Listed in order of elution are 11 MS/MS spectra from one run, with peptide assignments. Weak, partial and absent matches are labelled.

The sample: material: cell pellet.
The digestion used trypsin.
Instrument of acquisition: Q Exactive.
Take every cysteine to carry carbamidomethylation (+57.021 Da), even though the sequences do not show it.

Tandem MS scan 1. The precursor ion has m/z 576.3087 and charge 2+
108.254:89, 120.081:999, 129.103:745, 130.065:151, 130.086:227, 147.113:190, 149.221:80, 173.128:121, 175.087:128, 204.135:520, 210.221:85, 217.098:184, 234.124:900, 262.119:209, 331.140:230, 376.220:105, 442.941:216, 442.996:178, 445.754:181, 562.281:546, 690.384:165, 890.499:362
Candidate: NFSLKGETAGK
Assignment confidence: near certain
Formula: C50H82N14O17
Monoisotopic mass: 1150.5982 Da
Error: +4.0 ppm
Intensity explained: 81%
Observed mass: 1150.603 Da
Labelled peaks: 120.081 is immonium F; 234.124 is a2; 129.103 is y1-H2O; 562.281 is y6; 204.135 is y2; 890.499 is y9; 331.140 is b3-H2O; 130.086 is y1-NH3; 262.119 is b2; 147.113 is y1; 445.754 is y9++; 690.384 is y7; 376.220 is y4

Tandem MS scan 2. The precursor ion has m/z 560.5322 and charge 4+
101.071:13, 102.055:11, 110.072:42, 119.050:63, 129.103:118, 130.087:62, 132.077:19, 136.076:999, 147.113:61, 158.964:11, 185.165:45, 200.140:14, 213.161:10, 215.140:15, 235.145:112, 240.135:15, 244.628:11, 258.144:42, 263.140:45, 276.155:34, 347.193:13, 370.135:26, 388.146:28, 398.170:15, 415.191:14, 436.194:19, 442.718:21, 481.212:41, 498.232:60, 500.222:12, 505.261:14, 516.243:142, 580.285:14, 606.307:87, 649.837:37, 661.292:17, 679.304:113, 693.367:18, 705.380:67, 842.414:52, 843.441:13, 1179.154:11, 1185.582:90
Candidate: KN[Deamidated]GNTYYVLTNQHVTGTAEK
Assignment confidence: very likely
Lower-ranked matches: KNGN[Deamidated]TYYVLTNQHVTGTAEK (long shot)
The doubt is over which residue is modified.
Formula: C97H151N27O34
Monoisotopic mass: 2238.0917 Da
Error: +3.6 ppm
Intensity explained: 88%
Observed mass: 2238.100 Da
Labelled peaks (top candidate): 136.076 is immonium Y; 516.243 is b5; 129.103 is y1-H2O; 679.304 is b6; 235.145 is int(YV-CO); 1185.582 is y11; 606.307 is y6; 705.380 is y7; 130.087 is y1-NH3; 147.113 is y1; 498.232 is b5-H2O; 185.165 is int(VL-CO); 263.140 is int(YV); 110.072 is immonium H; 258.144 is y2-H2O; 481.212 is int(TNQH); 649.837 is y12++; 276.155 is y2; 388.146 is int(N[Deamidated]GNT); 661.292 is b6-H2O; 215.140 is int(LT); 398.170 is b4-NH3; 415.191 is b4; 505.261 is y5; 347.193 is y3; 101.071 is immonium Q; 102.055 is immonium E; 213.161 is int(VL)

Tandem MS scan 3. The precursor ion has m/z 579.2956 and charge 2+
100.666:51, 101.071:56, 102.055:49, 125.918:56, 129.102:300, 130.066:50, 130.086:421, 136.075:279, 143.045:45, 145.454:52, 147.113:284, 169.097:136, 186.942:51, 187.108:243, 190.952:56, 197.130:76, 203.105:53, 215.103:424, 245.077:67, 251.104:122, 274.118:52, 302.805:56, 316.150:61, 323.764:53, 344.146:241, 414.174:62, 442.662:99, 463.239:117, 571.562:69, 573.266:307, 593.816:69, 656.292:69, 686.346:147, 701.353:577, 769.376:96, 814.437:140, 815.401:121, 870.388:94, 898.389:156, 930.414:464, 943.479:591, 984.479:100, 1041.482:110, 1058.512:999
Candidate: no confident match
Observed mass: 1156.577 Da

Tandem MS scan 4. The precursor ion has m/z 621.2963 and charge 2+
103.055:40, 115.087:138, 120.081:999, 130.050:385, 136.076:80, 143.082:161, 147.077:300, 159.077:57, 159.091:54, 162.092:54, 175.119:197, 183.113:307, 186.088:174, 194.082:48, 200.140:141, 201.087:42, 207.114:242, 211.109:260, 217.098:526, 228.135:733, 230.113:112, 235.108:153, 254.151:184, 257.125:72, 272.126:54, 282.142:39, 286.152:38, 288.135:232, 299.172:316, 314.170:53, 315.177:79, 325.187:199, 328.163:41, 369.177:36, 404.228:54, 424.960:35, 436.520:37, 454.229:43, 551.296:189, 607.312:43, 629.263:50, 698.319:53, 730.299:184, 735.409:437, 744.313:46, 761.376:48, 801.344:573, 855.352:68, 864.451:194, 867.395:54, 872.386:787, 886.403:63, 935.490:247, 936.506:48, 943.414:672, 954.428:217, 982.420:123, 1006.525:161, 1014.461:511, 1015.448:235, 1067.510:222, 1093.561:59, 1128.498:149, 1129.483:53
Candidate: LNAAAATMESIQ with a sodium ion in place of a proton (+21.982 Da); the site is not settled
Assignment confidence: very likely
Observed mass: 1240.578 Da
Labelled peaks: 872.386 is y8; 228.135 is b2; 943.414 is y9; 801.344 is y7; 1014.461 is y10; 130.050 is y1-NH3; 299.172 is b3; 147.077 is y1; 211.109 is b2-NH3; 954.428 is a10; 730.299 is y6; 186.088 is int(NA); 143.082 is int(AA); 1128.498 is y11; 200.140 is a2; 115.087 is int(AA-CO); 982.420 is b10; 257.125 is int(NAA); 855.352 is y8-NH3; 629.263 is y5; 328.163 is int(NAAA); 282.142 is b3-NH3

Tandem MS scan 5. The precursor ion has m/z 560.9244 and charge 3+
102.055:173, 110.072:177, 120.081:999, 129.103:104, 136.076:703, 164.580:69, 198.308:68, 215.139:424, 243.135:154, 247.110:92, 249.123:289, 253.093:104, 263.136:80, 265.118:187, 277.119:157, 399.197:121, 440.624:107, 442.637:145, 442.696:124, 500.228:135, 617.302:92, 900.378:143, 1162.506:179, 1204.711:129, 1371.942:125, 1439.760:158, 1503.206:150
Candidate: LEFEYVN[Ammonia-loss]GEAFHDK
Assignment confidence: toss-up
Observed mass: 1679.751 Da
Labelled peaks: 120.081 is immonium F; 136.076 is immonium Y; 215.139 is a2; 249.123 is int(EF-CO); 1162.506 is y10; 110.072 is immonium H; 102.055 is immonium E; 277.119 is int(EF); 243.135 is b2; 900.378 is y8; 500.228 is y9++; 399.197 is y3; 129.103 is y1-H2O; 253.093 is int(HD); 617.302 is y5; 263.136 is int(YV)

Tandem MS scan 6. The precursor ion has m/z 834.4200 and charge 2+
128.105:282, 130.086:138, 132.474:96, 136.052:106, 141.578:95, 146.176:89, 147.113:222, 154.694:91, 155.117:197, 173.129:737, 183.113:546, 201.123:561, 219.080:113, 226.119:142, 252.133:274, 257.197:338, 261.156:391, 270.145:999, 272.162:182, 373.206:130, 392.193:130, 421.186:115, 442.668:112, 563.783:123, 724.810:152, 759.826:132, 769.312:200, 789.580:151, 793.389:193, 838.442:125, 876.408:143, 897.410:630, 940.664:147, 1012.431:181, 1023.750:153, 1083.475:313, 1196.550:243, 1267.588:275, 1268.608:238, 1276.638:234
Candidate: VTSIALADGTPLDMNK + a sodium ion in place of a proton (+21.982 Da) (site open)
Assignment confidence: very likely
Observed mass: 1666.825 Da
Labelled peaks: 270.145 is b3-H2O; 173.129 is a2; 897.410 is y8; 201.123 is b2; 183.113 is b2-H2O; 261.156 is y2; 1083.475 is y10; 1267.588 is y12; 1196.550 is y11; 1276.638 is b13; 147.113 is y1; 272.162 is int(SIA); 1012.431 is y9; 130.086 is y1-NH3; 373.206 is int(TSIA); 392.193 is y3

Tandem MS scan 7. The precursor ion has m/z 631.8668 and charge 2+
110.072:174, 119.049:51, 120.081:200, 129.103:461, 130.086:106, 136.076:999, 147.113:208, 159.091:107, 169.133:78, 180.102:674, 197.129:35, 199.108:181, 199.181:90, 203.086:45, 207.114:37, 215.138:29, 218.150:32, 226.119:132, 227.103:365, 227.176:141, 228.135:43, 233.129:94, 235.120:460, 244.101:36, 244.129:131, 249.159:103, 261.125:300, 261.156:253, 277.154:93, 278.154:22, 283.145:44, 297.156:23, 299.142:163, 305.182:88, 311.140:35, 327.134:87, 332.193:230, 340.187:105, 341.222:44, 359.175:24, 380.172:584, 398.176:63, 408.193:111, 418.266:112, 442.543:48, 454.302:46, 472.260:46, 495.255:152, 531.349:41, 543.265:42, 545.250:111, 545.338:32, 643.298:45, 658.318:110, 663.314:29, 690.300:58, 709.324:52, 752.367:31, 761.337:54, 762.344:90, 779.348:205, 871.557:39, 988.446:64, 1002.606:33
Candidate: LM[Oxidation]MGGILLLSAK
Assignment confidence: very likely
Formula: C56H103N13O15S2
Monoisotopic mass: 1261.7138 Da
Error: +4.2 ppm
Intensity explained: 18%
Observed mass: 1261.719 Da
Labelled peaks: 129.103 is y1-H2O; 261.125 is b2; 147.113 is y1; 418.266 is y4; 130.086 is y1-NH3; 233.129 is a2; 305.182 is y3; 531.349 is y5; 871.557 is y9; 197.129 is b2-CH4SO; 1002.606 is y10; 218.150 is y2

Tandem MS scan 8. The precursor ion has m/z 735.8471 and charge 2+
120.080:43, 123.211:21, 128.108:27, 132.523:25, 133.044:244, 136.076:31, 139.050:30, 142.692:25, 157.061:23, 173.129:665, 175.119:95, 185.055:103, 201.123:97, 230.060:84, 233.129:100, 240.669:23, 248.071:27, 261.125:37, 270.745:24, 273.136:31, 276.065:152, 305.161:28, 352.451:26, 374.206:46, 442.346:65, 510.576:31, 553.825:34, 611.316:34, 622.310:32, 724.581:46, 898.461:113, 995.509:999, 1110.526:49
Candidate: SICDPYLNWFR
Assignment confidence: near certain
Formula: C68H95N17O18S
Monoisotopic mass: 1469.6762 Da
Error: +2.4 ppm
Intensity explained: 81%
Observed mass: 1469.680 Da
Labelled peaks: 995.509 is y7; 173.129 is a2; 133.044 is immonium C(cam); 276.065 is int(CD); 898.461 is y6; 233.129 is int(PY-CO); 201.123 is b2; 175.119 is y1; 1110.526 is y8; 374.206 is int(PYL); 120.080 is immonium F; 261.125 is int(PY); 622.310 is y4; 136.076 is immonium Y; 305.161 is y2-NH3; 248.071 is int(CD-CO)

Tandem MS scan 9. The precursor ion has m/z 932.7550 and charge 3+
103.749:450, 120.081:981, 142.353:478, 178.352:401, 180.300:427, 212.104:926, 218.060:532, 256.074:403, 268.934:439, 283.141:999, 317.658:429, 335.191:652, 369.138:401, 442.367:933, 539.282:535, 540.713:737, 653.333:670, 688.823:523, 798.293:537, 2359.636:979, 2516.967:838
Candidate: CGFGM[Oxidation]GATPNAIANMEAFTSVNGFSTK
Assignment confidence: toss-up
Observed mass: 2795.243 Da
Labelled peaks: 283.141 is int(PNA); 120.081 is immonium F; 653.333 is y6; 335.191 is y3; 798.293 is b8; 539.282 is y5; 218.060 is b2

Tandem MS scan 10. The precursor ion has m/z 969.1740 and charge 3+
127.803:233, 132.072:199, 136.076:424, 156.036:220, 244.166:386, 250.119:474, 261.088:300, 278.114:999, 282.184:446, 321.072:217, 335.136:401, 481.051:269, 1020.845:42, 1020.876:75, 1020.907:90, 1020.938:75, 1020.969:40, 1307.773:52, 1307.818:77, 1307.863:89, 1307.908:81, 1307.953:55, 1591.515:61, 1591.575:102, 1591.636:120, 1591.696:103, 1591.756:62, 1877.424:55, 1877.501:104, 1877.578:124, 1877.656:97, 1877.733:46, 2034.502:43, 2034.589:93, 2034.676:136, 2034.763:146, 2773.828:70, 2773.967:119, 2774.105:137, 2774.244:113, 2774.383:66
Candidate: NYGYPLAIETYALFYNKDLLPEAPK selected as M+2
Assignment confidence: toss-up
Observed mass: 2904.500 Da (M+2 peak)
Labelled peaks: 278.114 is b2; 250.119 is a2; 282.184 is int(PLA); 136.076 is immonium Y; 335.136 is b3; 244.166 is y2; 261.088 is b2-NH3

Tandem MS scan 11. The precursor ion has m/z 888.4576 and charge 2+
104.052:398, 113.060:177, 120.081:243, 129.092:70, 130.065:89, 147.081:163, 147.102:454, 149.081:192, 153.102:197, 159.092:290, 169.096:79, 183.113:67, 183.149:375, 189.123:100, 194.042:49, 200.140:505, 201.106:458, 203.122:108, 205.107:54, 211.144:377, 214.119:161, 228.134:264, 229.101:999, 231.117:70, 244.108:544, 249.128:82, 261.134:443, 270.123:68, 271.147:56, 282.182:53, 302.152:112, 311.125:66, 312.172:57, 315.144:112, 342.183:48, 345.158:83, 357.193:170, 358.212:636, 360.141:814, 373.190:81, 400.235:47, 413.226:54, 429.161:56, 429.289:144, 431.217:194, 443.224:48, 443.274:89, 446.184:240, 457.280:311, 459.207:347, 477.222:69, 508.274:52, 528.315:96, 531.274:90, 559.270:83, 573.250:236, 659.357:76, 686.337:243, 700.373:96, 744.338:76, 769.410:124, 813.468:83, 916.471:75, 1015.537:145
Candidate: WGIMAPIFVPMMVNLG
Assignment confidence: likely
Observed mass: 1774.901 Da
Labelled peaks: 244.108 is b2; 104.052 is immonium M; 159.092 is immonium W; 120.081 is immonium F; 357.193 is b3; 1015.537 is b9; 769.410 is b7; 189.123 is y2; 531.274 is a5; 559.270 is b5; 744.338 is y7-NH3; 916.471 is b8